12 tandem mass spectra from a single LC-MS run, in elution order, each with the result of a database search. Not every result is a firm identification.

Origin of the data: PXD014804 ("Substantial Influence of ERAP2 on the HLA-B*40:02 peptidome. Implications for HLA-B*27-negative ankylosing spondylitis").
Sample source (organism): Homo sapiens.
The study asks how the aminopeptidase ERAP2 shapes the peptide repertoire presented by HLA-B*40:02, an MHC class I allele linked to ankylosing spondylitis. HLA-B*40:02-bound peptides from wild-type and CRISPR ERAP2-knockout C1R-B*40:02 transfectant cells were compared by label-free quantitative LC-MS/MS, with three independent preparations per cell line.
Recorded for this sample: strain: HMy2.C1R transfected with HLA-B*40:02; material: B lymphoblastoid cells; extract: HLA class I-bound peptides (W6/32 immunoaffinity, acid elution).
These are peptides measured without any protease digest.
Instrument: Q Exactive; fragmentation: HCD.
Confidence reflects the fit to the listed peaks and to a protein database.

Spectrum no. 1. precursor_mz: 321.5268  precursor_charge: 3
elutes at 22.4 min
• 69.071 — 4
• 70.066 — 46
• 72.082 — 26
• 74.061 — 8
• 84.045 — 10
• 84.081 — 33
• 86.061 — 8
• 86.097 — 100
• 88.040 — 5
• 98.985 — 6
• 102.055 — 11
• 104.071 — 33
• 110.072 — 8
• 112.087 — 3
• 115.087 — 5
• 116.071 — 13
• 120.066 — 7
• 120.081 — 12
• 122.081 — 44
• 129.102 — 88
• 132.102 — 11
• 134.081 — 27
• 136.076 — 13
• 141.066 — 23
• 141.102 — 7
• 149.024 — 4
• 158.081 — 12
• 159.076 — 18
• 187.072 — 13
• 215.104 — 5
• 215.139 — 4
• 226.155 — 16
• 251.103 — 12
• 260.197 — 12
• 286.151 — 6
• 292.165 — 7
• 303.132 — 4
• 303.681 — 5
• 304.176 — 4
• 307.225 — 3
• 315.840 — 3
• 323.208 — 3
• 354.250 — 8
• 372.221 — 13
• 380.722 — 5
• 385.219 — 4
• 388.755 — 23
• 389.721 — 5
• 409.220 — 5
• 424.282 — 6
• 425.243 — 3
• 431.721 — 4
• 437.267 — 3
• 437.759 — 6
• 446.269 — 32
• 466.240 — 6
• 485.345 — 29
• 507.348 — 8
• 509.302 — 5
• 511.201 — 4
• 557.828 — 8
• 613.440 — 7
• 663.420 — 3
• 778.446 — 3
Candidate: ADYKPKKI
Assignment confidence: firm
Close rivals: nothing close
Calculated monoisotopic mass: 961.5597 Da
Cleavages seen: 6 of 7
Protein: DNA topoisomerase 1 (TOP1, P11387)
Residues: 145-152
Labelled peaks: 70.066 imm(P) | 84.081 imm(K-NH3) | 86.097 imm(L/I) | 88.040 imm(D) | 132.102 y1 | 136.076 imm(Y) | 159.076 a2 | 187.072 b2 | 260.197 y2 | 307.225 y5(2+) | 354.250 KPK internal | 388.755 y6(2+) | 437.267 y7-H2O(2+) | 437.759 y7-NH3(2+) | 446.269 y7(2+) | 485.345 y4 | 613.440 y5

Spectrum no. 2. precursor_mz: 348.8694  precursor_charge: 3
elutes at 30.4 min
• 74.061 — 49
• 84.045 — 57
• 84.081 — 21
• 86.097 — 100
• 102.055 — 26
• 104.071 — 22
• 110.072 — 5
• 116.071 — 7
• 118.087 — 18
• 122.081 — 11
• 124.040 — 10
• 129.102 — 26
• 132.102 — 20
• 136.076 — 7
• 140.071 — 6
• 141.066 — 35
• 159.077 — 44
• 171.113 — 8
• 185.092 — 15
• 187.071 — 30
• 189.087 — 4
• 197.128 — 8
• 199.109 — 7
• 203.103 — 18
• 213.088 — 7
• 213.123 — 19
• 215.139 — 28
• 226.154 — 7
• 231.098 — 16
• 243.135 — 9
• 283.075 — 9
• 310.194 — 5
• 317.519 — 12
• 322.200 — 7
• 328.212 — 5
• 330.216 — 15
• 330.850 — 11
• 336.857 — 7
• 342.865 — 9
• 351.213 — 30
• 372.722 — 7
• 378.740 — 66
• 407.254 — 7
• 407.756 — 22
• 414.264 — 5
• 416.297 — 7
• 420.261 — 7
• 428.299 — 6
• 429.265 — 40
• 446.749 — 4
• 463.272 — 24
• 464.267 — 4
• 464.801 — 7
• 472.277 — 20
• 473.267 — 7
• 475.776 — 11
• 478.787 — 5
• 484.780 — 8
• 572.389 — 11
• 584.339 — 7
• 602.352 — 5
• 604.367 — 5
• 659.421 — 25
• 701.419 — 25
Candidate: TEEKKLLSP
Assignment confidence: good
Close rivals: nothing close
Calculated monoisotopic mass: 1043.5863 Da
Cleavages seen: 4 of 8
Labelled peaks: 74.061 a1 | 84.045 imm(E-H2O) | 84.081 imm(K-NH3) | 86.097 imm(L/I) | 102.055 imm(E) | 116.071 y1 | 185.092 y2-H2O | 203.103 y2 | 213.088 b2-H2O | 231.098 b2 | 342.865 prec-H2O(3+) | 407.756 y7(2+) | 463.272 y8-H2O(2+) | 472.277 y8(2+)

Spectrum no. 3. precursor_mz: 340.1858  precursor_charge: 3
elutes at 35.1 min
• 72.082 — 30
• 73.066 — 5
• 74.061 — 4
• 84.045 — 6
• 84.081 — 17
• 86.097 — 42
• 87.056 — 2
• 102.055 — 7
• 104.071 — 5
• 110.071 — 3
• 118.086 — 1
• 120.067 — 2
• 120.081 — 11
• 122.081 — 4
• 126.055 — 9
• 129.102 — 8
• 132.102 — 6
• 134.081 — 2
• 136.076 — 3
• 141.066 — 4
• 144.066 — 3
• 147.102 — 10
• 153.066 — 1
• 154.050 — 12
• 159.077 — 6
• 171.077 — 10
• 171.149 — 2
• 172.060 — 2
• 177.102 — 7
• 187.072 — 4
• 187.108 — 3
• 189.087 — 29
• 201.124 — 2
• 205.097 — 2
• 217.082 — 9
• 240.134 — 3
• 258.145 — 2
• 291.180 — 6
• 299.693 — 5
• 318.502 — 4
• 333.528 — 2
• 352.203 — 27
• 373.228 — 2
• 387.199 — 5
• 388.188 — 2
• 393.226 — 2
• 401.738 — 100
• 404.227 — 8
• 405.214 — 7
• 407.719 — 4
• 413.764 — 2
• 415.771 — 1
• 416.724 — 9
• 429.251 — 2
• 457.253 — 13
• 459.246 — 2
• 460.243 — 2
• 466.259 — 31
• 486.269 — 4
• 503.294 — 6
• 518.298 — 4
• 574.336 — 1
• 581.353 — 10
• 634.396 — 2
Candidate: SEGFPRRAV
Assignment confidence: good
Close rivals: nothing close
Calculated monoisotopic mass: 1017.5356 Da
Cleavages seen: 5 of 8
Protein: Integrator complex assembly factor BRAT1 (BRAT1, Q6PJG6)
Residues: 604-612
Labelled peaks: 72.082 imm(V) | 84.045 imm(E-H2O) | 102.055 imm(E) | 118.086 y1 | 120.081 imm(F) | 159.077 EG-CO internal | 177.102 GF-CO internal | 187.072 EG internal | 189.087 a2 | 205.097 GF internal | 217.082 b2 | 291.180 y5-NH3(2+) | 299.693 y5(2+) | 373.228 y6(2+) | 393.226 y7-NH3(2+) | 401.738 y7(2+) | 457.253 y8-H2O(2+) | 466.259 y8(2+) | 581.353 y5-NH3

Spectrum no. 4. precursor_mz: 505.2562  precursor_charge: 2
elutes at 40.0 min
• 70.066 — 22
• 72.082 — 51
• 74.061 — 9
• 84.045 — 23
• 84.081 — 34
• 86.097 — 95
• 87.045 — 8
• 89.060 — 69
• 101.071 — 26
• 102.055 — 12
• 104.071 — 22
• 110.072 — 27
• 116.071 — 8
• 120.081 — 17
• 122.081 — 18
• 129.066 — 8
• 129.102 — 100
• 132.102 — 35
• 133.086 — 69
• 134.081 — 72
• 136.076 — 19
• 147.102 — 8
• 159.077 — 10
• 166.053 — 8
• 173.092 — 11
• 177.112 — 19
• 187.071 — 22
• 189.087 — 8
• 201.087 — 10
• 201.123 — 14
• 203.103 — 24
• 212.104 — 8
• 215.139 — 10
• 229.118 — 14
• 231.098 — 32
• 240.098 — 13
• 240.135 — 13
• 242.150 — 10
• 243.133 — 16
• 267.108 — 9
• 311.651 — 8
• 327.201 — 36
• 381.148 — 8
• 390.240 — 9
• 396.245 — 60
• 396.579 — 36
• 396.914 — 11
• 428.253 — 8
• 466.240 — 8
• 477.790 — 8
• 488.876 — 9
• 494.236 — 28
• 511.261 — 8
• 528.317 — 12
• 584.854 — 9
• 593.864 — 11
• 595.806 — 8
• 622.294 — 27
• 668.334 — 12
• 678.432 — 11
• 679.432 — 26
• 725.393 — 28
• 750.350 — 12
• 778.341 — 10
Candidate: HENIQQQL
Assignment confidence: good
Close rivals: nothing close
Calculated monoisotopic mass: 1008.4989 Da
Cleavages seen: 6 of 7
Protein: Intraflagellar transport protein 81 homolog (IFT81, Q8WYA0)
Residues: 439-446
Labelled peaks: 84.045 imm(E-H2O) | 86.097 imm(L/I) | 101.071 imm(Q) | 102.055 imm(E) | 110.072 imm(H) | 132.102 y1 | 242.150 y2-H2O | 243.133 y2-NH3 | 267.108 b2 | 311.651 b5(2+) | 381.148 b3 | 466.240 a4 | 494.236 b4 | 622.294 b5 | 750.350 b6

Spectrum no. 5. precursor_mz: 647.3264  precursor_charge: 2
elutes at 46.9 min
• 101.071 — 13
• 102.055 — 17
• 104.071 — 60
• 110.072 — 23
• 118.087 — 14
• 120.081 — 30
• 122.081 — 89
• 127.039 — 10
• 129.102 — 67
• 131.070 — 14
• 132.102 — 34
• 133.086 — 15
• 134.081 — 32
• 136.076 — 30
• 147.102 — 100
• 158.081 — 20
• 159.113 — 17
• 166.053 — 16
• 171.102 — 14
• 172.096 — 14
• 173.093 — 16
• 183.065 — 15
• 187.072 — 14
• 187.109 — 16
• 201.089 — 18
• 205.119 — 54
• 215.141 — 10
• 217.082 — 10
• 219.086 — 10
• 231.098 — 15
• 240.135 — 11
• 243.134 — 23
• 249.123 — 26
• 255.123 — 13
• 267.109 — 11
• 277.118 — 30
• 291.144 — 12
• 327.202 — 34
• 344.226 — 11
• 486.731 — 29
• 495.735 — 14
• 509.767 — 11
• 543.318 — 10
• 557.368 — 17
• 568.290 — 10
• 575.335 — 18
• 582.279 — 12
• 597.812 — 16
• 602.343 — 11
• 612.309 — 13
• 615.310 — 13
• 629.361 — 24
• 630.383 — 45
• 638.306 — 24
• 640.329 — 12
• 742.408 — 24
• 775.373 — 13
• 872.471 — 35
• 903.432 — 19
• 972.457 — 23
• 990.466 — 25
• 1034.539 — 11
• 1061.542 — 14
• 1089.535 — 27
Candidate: AERPASYQSVSV
Assignment confidence: firm
Close rivals: nothing close
Calculated monoisotopic mass: 1292.6361 Da
Cleavages seen: 7 of 11
Protein: Serine racemase (SRR, Q9GZT4)
Residues: 329-340
Labelled peaks: 101.071 imm(Q) | 102.055 imm(E) | 118.087 y1 | 136.076 imm(Y) | 173.093 a2 | 187.109 y2-H2O | 201.089 b2 | 205.119 y2 | 486.731 b9-H2O(2+) | 495.735 b9(2+) | 612.309 b6 | 775.373 b7 | 903.432 b8 | 972.457 b9-H2O | 990.466 b9 | 1061.542 a10 | 1089.535 b10

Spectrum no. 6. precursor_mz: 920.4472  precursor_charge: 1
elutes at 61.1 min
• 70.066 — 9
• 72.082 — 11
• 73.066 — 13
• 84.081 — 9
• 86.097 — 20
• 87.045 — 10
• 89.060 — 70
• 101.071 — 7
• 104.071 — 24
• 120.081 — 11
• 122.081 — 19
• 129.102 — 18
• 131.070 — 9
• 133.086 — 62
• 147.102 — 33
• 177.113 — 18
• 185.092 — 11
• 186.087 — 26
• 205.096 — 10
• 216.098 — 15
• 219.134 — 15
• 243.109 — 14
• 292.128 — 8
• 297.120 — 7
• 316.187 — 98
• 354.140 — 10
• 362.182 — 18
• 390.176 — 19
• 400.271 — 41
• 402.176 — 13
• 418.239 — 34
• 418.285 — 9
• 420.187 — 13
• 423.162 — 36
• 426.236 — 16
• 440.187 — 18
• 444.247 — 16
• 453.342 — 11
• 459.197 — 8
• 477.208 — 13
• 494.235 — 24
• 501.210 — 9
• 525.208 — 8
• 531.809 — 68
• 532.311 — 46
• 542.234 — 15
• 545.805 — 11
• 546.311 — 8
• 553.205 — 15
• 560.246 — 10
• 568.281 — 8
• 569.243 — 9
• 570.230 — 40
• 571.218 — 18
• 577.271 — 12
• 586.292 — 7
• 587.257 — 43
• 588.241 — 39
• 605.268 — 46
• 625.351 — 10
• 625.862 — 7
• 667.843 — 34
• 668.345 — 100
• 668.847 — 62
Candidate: GQGFSQPSL
Assignment confidence: good
Close rivals: nothing close
Calculated monoisotopic mass: 919.4399 Da
Cleavages seen: 6 of 8
Protein: Prolyl endopeptidase-like (PREPL, Q4J6C6)
Residues: 544-552
Labelled peaks: 70.066 imm(P) | 86.097 imm(L/I) | 101.071 imm(Q) | 120.081 imm(F) | 186.087 b2 | 219.134 y2 | 243.109 b3 | 292.128 GFS internal | 316.187 y3 | 362.182 a4 | 390.176 b4 | 420.187 QGFS internal | 426.236 y4-H2O | 444.247 y4 | 459.197 b5-H2O | 477.208 b5 | 577.271 a6 | 587.257 b6-H2O | 588.241 b6-NH3 | 605.268 b6

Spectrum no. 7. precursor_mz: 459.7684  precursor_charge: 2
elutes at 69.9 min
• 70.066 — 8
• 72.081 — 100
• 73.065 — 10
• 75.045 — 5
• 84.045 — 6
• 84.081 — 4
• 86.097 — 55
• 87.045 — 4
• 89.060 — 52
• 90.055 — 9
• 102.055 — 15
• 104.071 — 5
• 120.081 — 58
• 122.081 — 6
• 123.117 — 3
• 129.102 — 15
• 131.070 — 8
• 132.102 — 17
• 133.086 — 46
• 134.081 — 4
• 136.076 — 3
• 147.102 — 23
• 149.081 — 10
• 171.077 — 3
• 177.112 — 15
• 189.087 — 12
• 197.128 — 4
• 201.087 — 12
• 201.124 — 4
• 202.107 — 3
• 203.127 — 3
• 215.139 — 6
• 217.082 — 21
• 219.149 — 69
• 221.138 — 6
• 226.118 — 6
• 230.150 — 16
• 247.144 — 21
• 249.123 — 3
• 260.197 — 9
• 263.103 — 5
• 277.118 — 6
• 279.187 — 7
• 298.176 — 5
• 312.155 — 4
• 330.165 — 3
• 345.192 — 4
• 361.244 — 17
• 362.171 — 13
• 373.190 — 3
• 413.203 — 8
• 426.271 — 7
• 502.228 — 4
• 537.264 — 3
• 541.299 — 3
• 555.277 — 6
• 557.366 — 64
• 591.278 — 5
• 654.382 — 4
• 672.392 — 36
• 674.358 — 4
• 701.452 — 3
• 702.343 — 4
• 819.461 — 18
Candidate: VFDPVTKL
Assignment confidence: good
Close rivals: nothing close
Calculated monoisotopic mass: 917.5222 Da
Cleavages seen: 6 of 7
Protein: Influenza virus NS1A-binding protein (IVNS1ABP, Q9Y6Y0)
Residues: 484-491
Labelled peaks: 70.066 imm(P) | 72.081 imm(V) | 84.081 imm(K-NH3) | 86.097 imm(L/I) | 120.081 imm(F) | 132.102 y1 | 197.128 PV internal | 201.124 VT internal | 219.149 a2 | 230.150 TK internal | 247.144 b2 | 260.197 y2 | 263.103 FD internal | 279.187 y5(2+) | 298.176 PVT internal | 312.155 DPV internal | 361.244 y3 | 362.171 b3 | 413.203 DPVT internal | 426.271 PVTK internal | 557.366 y5 | 654.382 y6-H2O | 672.392 y6 | 819.461 y7
Likely interfering peptide: SELPGAFEA [z=2] - 90.055 y1 | 217.082 b2 | 330.165 b3 | 555.277 b6 | 591.278 y6 | 702.343 b7

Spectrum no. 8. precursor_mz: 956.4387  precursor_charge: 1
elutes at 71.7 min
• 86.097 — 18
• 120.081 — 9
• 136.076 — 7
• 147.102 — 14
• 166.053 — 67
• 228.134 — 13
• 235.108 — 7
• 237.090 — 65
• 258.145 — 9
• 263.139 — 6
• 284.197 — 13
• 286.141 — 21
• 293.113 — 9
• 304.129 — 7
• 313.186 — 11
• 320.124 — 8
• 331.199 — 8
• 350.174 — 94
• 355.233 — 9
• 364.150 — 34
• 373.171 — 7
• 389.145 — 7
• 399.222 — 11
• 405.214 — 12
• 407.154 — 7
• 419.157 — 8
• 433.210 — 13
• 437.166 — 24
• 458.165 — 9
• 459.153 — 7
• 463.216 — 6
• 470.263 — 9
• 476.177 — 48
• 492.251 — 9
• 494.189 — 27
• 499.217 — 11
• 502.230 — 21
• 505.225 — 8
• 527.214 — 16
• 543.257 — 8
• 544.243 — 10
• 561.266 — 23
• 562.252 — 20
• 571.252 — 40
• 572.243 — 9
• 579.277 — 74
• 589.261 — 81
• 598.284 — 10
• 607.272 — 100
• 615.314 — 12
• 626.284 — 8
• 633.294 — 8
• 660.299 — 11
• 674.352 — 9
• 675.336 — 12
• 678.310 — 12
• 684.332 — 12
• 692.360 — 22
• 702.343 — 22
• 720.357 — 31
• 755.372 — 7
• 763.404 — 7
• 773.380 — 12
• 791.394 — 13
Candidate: SSFDGIIAM(+15.99)
Assignment confidence: good
Close rivals: nothing close
Calculated monoisotopic mass: 955.4321 Da
Cleavages seen: 5 of 8
Protein: Transcription elongation factor SPT4 (SUPT4H1, P63272)
Residues: 55-63
Labelled peaks: 86.097 imm(L/I) | 120.081 imm(F) | 166.053 y1 | 235.108 SF internal | 237.090 y2 | 284.197 GII internal | 286.141 DGI internal | 320.124 FDG internal | 350.174 y3 | 355.233 GIIA internal | 399.222 DGII internal | 407.154 SFDG internal | 419.157 b4-H2O | 433.210 FDGI internal | 437.166 b4 | 476.177 b5-H2O | 494.189 b5 | 579.277 a6 | 589.261 b6-H2O | 607.272 b6 | 692.360 a7 | 702.343 b7-H2O | 720.357 b7 | 763.404 a8 | 773.380 b8-H2O | 791.394 b8

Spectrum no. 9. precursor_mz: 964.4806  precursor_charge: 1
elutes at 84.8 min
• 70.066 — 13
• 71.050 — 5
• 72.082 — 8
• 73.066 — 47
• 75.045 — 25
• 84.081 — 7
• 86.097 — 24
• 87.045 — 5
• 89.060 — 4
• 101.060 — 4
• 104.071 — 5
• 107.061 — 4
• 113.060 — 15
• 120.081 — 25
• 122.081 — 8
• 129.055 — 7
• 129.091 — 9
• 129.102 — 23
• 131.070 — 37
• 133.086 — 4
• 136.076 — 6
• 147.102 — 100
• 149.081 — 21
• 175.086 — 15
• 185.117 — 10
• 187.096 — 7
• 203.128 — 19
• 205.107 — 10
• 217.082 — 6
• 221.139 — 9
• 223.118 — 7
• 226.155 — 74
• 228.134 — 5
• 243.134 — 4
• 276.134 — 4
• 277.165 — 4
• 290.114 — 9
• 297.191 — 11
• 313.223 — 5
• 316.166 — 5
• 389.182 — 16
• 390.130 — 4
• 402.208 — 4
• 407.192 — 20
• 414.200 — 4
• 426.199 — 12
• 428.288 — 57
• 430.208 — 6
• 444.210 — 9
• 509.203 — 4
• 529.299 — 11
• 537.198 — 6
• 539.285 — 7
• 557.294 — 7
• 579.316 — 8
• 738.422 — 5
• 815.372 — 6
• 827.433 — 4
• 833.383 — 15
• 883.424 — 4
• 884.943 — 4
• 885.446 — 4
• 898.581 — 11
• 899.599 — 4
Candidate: (-17.03)-QDYFPKAL
Assignment confidence: good
Close rivals: nothing close
Calculated monoisotopic mass: 963.4702 Da
Cleavages seen: 4 of 7
Protein: Ran GTPase-activating protein 1 (RANGAP1, P46060)
Residues: 548-555
Labelled peaks: 70.066 imm(P) | 84.081 imm(K-NH3) | 86.097 imm(L/I) | 120.081 imm(F) | 136.076 imm(Y) | 313.223 y3-H2O | 390.130 b3 | 428.288 y4 | 509.203 a4 | 537.198 b4 | 738.422 y6 | 815.372 b7-H2O | 833.383 b7

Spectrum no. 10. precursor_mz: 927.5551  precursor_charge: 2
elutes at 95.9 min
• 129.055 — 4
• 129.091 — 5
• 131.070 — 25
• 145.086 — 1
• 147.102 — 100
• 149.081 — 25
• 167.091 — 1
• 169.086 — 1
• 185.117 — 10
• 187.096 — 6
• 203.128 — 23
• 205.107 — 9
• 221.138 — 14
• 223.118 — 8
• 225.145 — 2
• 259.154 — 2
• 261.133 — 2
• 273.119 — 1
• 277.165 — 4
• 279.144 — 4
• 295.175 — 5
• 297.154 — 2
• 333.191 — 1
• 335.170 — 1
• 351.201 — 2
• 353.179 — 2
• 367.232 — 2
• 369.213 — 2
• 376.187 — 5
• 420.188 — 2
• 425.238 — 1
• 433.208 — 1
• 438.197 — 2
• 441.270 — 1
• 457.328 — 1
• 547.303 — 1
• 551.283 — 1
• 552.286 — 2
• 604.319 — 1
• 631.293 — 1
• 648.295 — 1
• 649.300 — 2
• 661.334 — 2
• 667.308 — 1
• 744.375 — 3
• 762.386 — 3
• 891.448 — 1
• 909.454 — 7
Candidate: no reliable match

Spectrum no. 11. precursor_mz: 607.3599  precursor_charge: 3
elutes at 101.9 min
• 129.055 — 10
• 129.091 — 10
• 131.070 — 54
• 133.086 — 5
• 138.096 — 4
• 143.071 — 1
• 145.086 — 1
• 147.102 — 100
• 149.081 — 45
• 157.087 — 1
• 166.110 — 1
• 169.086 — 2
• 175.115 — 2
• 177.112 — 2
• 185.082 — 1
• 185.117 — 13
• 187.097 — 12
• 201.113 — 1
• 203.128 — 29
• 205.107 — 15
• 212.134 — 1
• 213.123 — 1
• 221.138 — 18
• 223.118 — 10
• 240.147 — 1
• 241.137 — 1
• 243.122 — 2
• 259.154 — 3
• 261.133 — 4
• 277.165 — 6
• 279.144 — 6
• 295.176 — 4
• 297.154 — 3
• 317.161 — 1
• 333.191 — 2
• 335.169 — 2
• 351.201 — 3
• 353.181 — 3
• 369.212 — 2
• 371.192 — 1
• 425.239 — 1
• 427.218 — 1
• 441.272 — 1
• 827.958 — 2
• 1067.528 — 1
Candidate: no confident match

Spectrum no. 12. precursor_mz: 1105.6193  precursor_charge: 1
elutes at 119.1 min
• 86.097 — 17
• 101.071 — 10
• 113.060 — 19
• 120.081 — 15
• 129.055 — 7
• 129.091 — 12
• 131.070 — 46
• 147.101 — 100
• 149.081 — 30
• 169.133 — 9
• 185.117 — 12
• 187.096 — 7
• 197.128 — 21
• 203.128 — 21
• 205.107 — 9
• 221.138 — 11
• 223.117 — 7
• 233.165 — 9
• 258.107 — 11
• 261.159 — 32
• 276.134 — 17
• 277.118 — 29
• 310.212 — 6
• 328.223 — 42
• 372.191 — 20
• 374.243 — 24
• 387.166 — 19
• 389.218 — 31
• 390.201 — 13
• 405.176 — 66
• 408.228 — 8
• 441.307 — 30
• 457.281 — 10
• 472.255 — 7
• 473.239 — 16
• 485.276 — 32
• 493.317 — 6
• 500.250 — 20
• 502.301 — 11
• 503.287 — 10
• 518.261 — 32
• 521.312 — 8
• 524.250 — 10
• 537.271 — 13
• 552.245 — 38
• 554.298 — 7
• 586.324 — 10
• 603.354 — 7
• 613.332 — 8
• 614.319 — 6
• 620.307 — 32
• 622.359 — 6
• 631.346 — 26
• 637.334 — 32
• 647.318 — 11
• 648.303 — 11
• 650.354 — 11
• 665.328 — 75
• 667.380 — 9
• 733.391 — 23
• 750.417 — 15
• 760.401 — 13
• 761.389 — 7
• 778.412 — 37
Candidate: FEQFLLPVI
Assignment confidence: good
Close rivals: nothing close
Calculated monoisotopic mass: 1104.6219 Da
Cleavages seen: 5 of 8
Labelled peaks: 86.097 imm(L/I) | 101.071 imm(Q) | 120.081 imm(F) | 277.118 b2 | 310.212 y3-H2O | 328.223 y3 | 374.243 FLL internal | 389.218 QFL internal | 405.176 b3 | 441.307 y4 | 502.301 QFLL internal | 518.261 EQFL internal | 524.250 a4 | 552.245 b4 | 637.334 a5 | 647.318 b5-H2O | 648.303 b5-NH3 | 665.328 b5 | 750.417 a6 | 760.401 b6-H2O | 761.389 b6-NH3 | 778.412 b6